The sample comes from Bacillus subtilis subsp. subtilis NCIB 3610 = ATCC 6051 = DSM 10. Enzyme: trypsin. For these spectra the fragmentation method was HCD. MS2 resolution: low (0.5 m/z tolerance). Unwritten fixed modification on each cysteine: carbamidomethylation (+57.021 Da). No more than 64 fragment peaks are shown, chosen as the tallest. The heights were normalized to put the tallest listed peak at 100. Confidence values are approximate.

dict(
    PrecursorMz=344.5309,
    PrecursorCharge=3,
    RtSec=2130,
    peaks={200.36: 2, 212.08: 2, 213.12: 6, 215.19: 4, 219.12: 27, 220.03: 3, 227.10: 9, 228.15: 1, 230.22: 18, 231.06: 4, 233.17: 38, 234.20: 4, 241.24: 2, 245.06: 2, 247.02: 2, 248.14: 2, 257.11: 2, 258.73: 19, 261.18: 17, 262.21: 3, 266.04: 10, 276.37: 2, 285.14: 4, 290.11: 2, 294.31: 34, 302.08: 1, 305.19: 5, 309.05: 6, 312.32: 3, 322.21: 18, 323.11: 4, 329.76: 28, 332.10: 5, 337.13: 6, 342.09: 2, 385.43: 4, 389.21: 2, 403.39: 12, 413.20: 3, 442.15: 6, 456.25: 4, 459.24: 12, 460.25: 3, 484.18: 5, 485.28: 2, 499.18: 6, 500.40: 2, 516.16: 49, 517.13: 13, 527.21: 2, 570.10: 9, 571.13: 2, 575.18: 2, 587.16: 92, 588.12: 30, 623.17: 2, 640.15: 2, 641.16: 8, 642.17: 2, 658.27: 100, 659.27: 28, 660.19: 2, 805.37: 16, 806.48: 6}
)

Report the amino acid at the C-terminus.
R (arginine).

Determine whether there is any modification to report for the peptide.
No.

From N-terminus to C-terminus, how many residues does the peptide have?
It has 9 residues.

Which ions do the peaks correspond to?
322.21 y2 +FR; 459.24 y3 +H; 230.22 y3++; 587.16 y5 +AG; 294.31 y5++; 658.27 y6 +A; 329.76 y6++; 805.37 y7 +F; 403.39 y7++; 227.10 b2 +IL; 305.19 y2-NH3; 442.15 y3-NH3; 641.16 y6-NH3; 258.73 y4++ or b5++; 516.16 y4 or b5; 460.25 y3 M+1; 588.12 y5 M+1; 642.17 y6-NH3 M+1; 659.27 y6 M+1; 806.48 y7 M+1

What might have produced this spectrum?
ILFAAGHFR, 99%